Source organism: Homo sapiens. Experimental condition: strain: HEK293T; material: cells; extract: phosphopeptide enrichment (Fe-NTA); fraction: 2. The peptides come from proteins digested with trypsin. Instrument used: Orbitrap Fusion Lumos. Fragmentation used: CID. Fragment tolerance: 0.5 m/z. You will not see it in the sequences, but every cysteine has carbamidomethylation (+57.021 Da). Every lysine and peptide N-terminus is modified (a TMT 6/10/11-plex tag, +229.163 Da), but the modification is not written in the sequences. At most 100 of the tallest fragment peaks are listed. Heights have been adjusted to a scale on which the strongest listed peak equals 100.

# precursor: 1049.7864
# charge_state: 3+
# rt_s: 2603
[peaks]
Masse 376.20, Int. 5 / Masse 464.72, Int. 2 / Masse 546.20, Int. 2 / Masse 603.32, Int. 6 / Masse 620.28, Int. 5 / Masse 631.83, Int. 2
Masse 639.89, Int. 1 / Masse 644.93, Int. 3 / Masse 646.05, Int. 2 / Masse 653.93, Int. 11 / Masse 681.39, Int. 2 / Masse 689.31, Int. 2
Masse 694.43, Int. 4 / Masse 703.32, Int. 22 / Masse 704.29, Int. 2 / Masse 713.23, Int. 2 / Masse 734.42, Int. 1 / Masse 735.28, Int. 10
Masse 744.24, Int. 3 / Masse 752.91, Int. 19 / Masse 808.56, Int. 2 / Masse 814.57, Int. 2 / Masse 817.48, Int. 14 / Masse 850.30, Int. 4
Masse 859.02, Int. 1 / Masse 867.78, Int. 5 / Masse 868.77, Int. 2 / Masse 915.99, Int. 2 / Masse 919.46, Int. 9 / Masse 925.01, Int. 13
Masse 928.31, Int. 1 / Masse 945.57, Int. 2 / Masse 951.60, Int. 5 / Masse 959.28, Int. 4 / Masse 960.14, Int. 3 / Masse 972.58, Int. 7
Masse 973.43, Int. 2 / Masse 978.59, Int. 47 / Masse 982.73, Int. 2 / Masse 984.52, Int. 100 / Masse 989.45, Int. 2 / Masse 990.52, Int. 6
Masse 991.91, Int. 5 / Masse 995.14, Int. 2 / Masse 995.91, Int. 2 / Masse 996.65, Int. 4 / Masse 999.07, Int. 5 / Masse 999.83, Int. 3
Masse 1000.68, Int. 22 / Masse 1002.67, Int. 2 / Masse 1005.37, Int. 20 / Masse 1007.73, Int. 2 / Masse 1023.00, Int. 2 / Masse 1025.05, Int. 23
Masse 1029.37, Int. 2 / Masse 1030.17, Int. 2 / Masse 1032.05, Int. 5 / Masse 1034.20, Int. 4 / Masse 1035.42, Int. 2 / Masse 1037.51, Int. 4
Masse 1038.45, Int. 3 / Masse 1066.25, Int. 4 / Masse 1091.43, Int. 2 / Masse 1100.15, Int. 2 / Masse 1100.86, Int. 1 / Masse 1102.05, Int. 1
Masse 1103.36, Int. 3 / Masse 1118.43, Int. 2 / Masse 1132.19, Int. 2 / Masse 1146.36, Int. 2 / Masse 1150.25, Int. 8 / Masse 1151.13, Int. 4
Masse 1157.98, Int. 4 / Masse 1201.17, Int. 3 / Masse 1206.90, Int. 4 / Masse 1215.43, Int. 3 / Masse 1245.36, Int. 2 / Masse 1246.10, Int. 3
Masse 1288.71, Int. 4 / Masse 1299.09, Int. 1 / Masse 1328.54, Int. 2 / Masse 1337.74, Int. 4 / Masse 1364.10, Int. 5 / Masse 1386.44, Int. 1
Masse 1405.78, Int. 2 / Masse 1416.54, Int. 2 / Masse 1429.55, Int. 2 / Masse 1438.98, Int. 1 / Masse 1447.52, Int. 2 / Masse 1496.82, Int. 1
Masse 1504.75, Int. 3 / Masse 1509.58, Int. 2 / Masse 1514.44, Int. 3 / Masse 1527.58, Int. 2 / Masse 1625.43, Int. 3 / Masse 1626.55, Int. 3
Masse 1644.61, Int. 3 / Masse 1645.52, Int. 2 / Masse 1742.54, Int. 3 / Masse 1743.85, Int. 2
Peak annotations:
376.20 y1 +K
620.28 y3 +ED
735.28 y4 +D
850.30 y5 +D
1514.44 y10
1742.54 y12 +VE
653.93 b9^2+
1405.78 b10 +V
703.32 b10^2+
1504.75 b11 +V
752.91 b11^2+
817.48 b12^2+ +E
925.01 b14^2+ +TN
1206.90 b18^2+
919.46 y6-H3PO4
1416.54 y10-H3PO4
1644.61 y12-H3PO4
1118.43 y17-H3PO4^2+
1157.98 b18-H3PO4^2+
1215.43 b19-H3PO4^2+
1337.74 b21-H3PO4^2+
1645.52 y12-H3PO4 isotope
Peptide: RNNVTNYNTVVETNS[+79.9663]DS[+79.9663]DDEDK
Probability correct: 80%
Not ruled out: RNNVTNYNTVVET[+79.9663]NSDS[+79.9663]DDEDK (15%)
From protein: Zinc finger E-box-binding homeobox 1 (ZEB1, P37275) | Species: Homo sapiens